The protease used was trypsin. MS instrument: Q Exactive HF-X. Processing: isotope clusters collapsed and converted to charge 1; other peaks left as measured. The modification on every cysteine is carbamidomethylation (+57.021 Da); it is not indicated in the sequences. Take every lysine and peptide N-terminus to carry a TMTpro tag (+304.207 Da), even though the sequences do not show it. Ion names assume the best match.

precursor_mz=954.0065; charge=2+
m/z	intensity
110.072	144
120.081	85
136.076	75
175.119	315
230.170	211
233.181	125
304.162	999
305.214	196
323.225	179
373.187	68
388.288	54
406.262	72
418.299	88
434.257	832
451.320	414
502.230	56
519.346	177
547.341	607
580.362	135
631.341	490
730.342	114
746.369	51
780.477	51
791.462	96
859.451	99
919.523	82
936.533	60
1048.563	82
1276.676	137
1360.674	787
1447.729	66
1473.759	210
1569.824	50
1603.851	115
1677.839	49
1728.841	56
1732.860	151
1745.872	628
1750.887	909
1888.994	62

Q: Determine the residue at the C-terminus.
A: It is arginine (R).

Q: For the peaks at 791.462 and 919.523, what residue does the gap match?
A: That is a gap of 128.061, so it matches glutamine (Q) (residue mass 128.059).

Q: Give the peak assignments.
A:
mz,ion
175.12,y1
304.16,y2
631.34,y5
746.37,y6
859.45,y7
1360.67,y11
1473.76,y12
434.26,b1
547.34,b2
791.46,b4
919.52,b5
1048.56,b6
1276.68,b8
1603.85,b11
406.26,a1
519.35,a2
373.19,int. PFQ
502.23,int. PFQE
730.34,int. PFQELD
120.08,F immonium
305.21,tag ion

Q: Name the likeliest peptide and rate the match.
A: EIPFQELDVLDER
Reliability: firm, 99%